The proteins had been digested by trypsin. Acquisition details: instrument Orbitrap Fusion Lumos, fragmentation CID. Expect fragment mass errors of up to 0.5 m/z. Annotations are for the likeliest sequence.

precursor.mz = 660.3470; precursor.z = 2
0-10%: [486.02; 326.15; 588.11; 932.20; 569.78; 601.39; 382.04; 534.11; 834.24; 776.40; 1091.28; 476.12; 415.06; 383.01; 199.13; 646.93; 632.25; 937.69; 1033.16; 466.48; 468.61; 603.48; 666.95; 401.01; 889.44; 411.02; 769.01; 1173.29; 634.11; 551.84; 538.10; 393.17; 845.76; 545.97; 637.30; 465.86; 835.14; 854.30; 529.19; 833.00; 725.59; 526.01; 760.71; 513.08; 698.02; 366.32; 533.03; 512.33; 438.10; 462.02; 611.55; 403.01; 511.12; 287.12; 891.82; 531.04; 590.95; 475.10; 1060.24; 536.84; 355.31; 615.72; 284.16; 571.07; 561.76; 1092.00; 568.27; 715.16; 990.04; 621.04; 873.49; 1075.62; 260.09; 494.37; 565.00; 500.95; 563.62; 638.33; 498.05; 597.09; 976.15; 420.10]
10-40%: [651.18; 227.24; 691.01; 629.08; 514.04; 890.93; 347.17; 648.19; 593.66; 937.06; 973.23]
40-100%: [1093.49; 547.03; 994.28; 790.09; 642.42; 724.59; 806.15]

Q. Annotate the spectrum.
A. {"260.09": "y2", "347.17": "y3", "476.12": "y4", "547.03": "y5", "634.11": "y6", "691.01": "y7", "806.15": "y8", "937.06": "y9", "994.28": "y10", "1093.49": "y11", "227.24": "b2", "326.15": "b3", "514.04": "b5", "629.08": "b6", "973.23": "b10", "1060.24": "b11", "1173.29": "b12", "976.15": "y10-H2O", "486.02": "a5", "651.18": "precursor-H2O²⁺"}

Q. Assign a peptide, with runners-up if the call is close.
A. ILVGMDGSAESLK
Chance of being right: 0.99

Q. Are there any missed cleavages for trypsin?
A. Count: 0.

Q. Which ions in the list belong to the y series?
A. y2, y3, y4, y5, y6, y7, y8, y9, y10 and y11.